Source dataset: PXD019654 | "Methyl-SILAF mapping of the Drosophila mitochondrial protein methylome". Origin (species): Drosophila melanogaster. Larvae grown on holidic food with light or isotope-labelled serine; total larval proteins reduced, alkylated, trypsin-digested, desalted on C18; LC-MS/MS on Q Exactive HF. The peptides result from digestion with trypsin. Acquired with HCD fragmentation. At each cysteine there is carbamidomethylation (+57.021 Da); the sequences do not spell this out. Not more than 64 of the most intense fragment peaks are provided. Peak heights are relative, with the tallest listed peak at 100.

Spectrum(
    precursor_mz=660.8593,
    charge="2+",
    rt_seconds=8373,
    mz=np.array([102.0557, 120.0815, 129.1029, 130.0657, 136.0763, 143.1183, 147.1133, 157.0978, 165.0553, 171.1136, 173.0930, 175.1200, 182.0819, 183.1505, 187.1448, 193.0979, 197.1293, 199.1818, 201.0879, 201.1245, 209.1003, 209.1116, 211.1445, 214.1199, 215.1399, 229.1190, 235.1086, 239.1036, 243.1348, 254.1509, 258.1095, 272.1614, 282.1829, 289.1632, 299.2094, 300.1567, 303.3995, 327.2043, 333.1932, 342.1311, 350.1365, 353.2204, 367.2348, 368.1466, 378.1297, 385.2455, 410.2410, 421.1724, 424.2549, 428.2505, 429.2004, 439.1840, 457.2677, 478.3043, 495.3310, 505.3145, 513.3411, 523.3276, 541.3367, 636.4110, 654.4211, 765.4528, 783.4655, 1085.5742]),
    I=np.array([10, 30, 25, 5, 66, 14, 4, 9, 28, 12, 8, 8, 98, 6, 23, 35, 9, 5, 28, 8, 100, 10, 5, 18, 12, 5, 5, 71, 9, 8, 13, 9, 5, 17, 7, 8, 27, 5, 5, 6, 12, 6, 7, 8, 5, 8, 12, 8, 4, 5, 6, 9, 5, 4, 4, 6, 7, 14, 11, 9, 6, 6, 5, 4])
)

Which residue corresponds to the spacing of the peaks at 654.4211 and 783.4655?
Observed 129.0444, residue mass 129.0426, matched to glutamate (E).

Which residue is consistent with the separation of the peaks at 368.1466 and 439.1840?
gap=71.0374; residue=alanine (A); residue mass=71.0371

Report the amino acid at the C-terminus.
Y, that is, tyrosine.

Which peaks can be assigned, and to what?
102.0557 = E immonium; 129.1029 = a2; 136.0763 = Y immonium; 143.1183 = int. GL-CO; 157.0978 = b2; 171.1136 = int. GL; 173.0930 = int. AE-CO; 182.0819 = y1; 187.1448 = int. LT-CO; 197.1293 = int. LT-H2O; 201.0879 = int. AE; 201.1245 = int. EV-CO; 214.1199 = b3; 215.1399 = int. LT; 229.1190 = int. EV; 239.1036 = y2; 243.1348 = int. IE; 254.1509 = int. GLT-H2O; 258.1095 = int. AEG; 272.1614 = int. GLT; 299.2094 = a4; 300.1567 = int. EVA; 327.2043 = b4; 350.1365 = y3-H2O; 368.1466 = y3; 385.2455 = int. GLTL; 410.2410 = b5-H2O; 421.1724 = y4-H2O; 428.2505 = b5; 429.2004 = int. EVAE; 439.1840 = y4; 457.2677 = int. TLIE; 513.3411 = a6; 523.3276 = b6-H2O; 541.3367 = b6; 636.4110 = b7-H2O; 654.4211 = b7; 765.4528 = b8-H2O; 783.4655 = b8

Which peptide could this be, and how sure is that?
1. GVGLTLIEVAEGY - very high, 99%

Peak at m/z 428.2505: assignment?
The peak at m/z 428.2505 is the ion b5, which here means the first 5 residues (GVGLT), charge 1+.